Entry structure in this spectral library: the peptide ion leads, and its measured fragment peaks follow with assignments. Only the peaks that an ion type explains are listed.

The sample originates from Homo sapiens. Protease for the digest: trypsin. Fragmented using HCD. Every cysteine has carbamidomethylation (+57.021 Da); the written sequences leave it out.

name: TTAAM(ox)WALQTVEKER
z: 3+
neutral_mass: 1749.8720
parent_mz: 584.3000
101.072 = 41.1 immonium Q
102.055 = 26.9 immonium E
158.092 = 12.3 y_1-NH3
159.091 = 41.5 immonium W
175.107 = 44.7 a_2
175.119 = 100.0 y_1
185.092 = 85.6 b_2-H2O
203.103 = 82.9 b_2
256.129 = 35.8 b_3-H2O
290.116 = 16.9 internal AAM(ox)
405.158 = 14.6 internal AM(ox)W
432.261 = 23.0 y_3
537.298 = 14.4 y_9^2+
561.302 = 33.5 y_4
630.338 = 14.3 y_10^2+
660.366 = 34.8 y_5
703.857 = 24.8 y_11^2+
743.396 = 13.8 y_6-H2O
761.415 = 80.6 y_6
872.445 = 18.2 y_7-NH3
889.476 = 46.3 y_7
1002.560 = 57.5 y_8
1073.591 = 44.6 y_9
1259.675 = 23.0 y_10
END
Confidence: 0.99

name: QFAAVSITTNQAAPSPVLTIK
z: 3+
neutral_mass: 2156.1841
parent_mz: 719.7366
101.071 = 25.9 a_1
120.081 = 61.7 immonium F
129.102 = 20.0 y_1-H2O
130.087 = 13.2 y_1-NH3
143.118 = 4.5 internal AV-CO
147.113 = 31.3 y_1
157.097 = 10.2 internal PS-CO
169.134 = 4.1 internal PV-CO
171.114 = 5.5 internal AV
173.128 = 17.2 internal SI-CO
185.092 = 22.1 internal PS
187.145 = 7.7 internal IT-CO
197.129 = 13.4 internal PV
201.124 = 17.2 internal SI
215.140 = 10.4 internal IT
216.099 = 15.3 internal TN
242.150 = 5.0 internal AAV
243.108 = 14.2 internal NQ
248.139 = 13.1 a_2
260.196 = 5.0 y_2
276.134 = 11.8 b_2
310.213 = 4.8 internal PVL
330.143 = 18.6 b_3-NH3
347.171 = 13.3 b_3
361.242 = 9.8 y_3
381.212 = 8.4 internal PSPV
400.196 = 5.4 b_4-H2O
401.181 = 27.6 b_4-NH3
418.207 = 5.5 b_4
427.772 = 23.4 y_8^2+
445.207 = 9.0 internal TTNQ
494.297 = 9.3 internal PSPVL
500.255 = 5.4 b_5-NH3
517.275 = 18.0 b_5
586.298 = 5.3 b_6-H2O
587.286 = 4.7 b_6-NH3
595.341 = 9.1 internal PSPVLT
604.310 = 5.2 b_6
670.447 = 20.5 y_6
699.378 = 18.8 b_7-H2O
757.483 = 5.1 y_7
854.537 = 100.0 y_8
925.571 = 36.2 y_9
996.605 = 28.0 y_10
END
Confidence: 0.99

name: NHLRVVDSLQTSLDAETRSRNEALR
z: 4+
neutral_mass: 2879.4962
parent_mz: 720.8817
175.119 = 30.2 y_1
201.123 = 9.3 internal SL
223.155 = 14.7 internal HL-CO
235.082 = 10.4 b_2-NH3
251.150 = 8.8 internal HL
252.109 = 24.5 b_2
359.240 = 8.9 y_3
365.192 = 9.5 b_3
368.206 = 17.3 y_9^3+
409.219 = 10.0 b_7-NH3^2+
417.732 = 18.7 b_7^2+
434.899 = 75.7 y_11^3+
452.242 = 12.6 b_8-H2O^2+
461.247 = 59.2 b_8^2+
508.784 = 12.6 b_9-H2O^2+
517.790 = 18.3 b_9^2+
539.946 = 11.4 y_14^3+
551.807 = 12.4 y_9^2+
573.629 = 19.2 y_15^3+
581.820 = 25.4 b_10^2+
616.315 = 15.4 y_16^3+
623.337 = 9.9 b_11-H2O^2+
627.324 = 8.8 b_17^3+
643.337 = 15.7 y_11-NH3^2+
651.846 = 30.3 y_11^2+
683.021 = 19.5 y_18^3+
692.371 = 10.2 y_24^4+
692.626 = 8.6 y_24^4+ isotope
700.847 = 16.4 y_12-NH3^2+
708.364 = 13.1 b_19^3+
709.359 = 21.0 y_12^2+
716.377 = 23.9 parent-H2O^4+
716.625 = 98.3 parent-NH3^4+
716.875 = 100.0 parent-NH3^4+ isotope
757.390 = 11.0 y_13-NH3^2+
765.902 = 22.0 y_13^2+
787.408 = 12.9 y_21^3+
800.904 = 22.5 y_14-NH3^2+
809.417 = 34.9 y_14^2+
834.458 = 33.7 b_7
850.936 = 18.9 y_15-H2O^2+
851.429 = 41.2 y_15-NH3^2+
859.940 = 70.0 y_15^2+
902.808 = 6.9 b_24^3+
903.474 = 21.1 b_8-H2O
914.970 = 7.9 y_16-H2O^2+
915.457 = 26.8 y_16-NH3^2+
921.487 = 37.5 b_8
923.970 = 40.4 y_16^2+
1006.574 = 10.4 a_9
1034.572 = 44.1 b_9
1162.633 = 11.0 b_10
1578.817 = 9.6 b_14
END
Confidence: 0.99